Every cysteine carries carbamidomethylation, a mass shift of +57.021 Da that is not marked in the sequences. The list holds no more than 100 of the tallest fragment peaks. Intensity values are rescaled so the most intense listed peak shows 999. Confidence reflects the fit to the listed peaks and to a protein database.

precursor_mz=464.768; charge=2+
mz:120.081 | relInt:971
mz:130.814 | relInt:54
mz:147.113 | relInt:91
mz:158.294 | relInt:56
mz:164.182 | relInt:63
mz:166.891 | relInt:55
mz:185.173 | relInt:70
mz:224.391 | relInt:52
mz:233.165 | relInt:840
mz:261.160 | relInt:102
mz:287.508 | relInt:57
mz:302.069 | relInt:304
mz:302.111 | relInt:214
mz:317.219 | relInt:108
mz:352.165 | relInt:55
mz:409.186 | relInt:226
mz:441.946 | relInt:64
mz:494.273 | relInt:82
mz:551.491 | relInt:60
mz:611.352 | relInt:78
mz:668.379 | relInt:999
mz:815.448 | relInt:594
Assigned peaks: {"147.113": "y1 +K", "317.219": "y3 +GL", "611.352": "y5 +FF", "668.379": "y6 +G", "815.448": "y7 +F", "261.160": "b2 +LF", "233.165": "a2", "352.165": "FGF internal", "409.186": "GFFG internal", "120.081": "Imm-F"}
Suggested sequence: LFGFFGLK (99%)
Modified residues: none; Molecular formula: C49H69N9O9; Theoretical neutral mass: 927.5218 Da; Intensity explained: 78%; Observed mass: 927.521 Da

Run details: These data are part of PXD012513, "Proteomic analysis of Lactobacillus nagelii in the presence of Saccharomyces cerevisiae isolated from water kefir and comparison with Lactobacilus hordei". The sample: organism: Liquorilactobacillus hordei; strain: TMW 1.1822; material: whole culture cells; treatment: none (single culture); time: 10 hour; medium: water kefir medium. The protease used was trypsin. MS2 spectra: HCD, acquired on Q Exactive HF.